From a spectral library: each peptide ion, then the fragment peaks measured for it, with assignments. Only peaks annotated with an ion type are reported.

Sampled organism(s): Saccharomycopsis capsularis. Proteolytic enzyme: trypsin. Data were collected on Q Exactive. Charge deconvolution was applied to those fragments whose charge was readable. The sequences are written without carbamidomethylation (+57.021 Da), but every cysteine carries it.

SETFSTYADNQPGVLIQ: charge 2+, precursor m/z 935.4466
MZ:101.07 int:27 ann:immonium Q
MZ:102.06 int:30 ann:immonium E
MZ:120.08 int:106 ann:immonium F
MZ:127.09 int:30 ann:internal PG-CO
MZ:130.05 int:422 ann:y1-NH3
MZ:136.07 int:88 ann:immonium Y
MZ:147.08 int:999 ann:y1
MZ:155.08 int:168 ann:internal PG
MZ:189.09 int:43 ann:a2
MZ:199.18 int:105 ann:internal LI-CO
MZ:217.08 int:140 ann:b2
MZ:221.13 int:45 ann:internal TF-CO
MZ:226.12 int:20 ann:internal QP
MZ:227.17 int:47 ann:internal LI
MZ:243.11 int:23 ann:internal NQ
MZ:243.13 int:35 ann:y2-NH3
MZ:249.12 int:35 ann:internal TF
MZ:254.15 int:242 ann:internal PGV
MZ:260.16 int:399 ann:y2
MZ:300.12 int:175 ann:b3-H2O
MZ:318.13 int:124 ann:b3
MZ:367.23 int:205 ann:internal PGVL
MZ:373.24 int:46 ann:y3
MZ:429.17 int:41 ann:internal ADNQ
MZ:447.19 int:79 ann:b4-H2O
MZ:465.19 int:29 ann:b4
MZ:480.32 int:153 ann:internal PGVLI
MZ:534.22 int:28 ann:b5-H2O
MZ:552.23 int:21 ann:b5
MZ:626.38 int:301 ann:y6
MZ:635.26 int:27 ann:b6-H2O
MZ:798.32 int:33 ann:b7-H2O
MZ:1244.48 int:47 ann:b11
Certainty: confident

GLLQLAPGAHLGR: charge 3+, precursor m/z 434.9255
MZ:110.07 int:65 ann:immonium H
MZ:143.12 int:259 ann:a2
MZ:171.11 int:81 ann:b2
MZ:175.12 int:43 ann:y1
MZ:214.15 int:50 ann:internal LQ-CO
MZ:232.14 int:35 ann:y2
MZ:241.64 int:68 ann:y4^2
MZ:242.15 int:144 ann:internal LQ
MZ:284.20 int:24 ann:b3
MZ:305.67 int:41 ann:y6^2
MZ:313.19 int:37 ann:internal QLA
MZ:345.22 int:43 ann:y3
MZ:389.72 int:78 ann:y8^2
MZ:482.28 int:47 ann:y4
MZ:610.34 int:125 ann:y6
MZ:707.39 int:999 ann:y7
MZ:778.42 int:63 ann:y8
MZ:891.51 int:31 ann:y9
Certainty: confident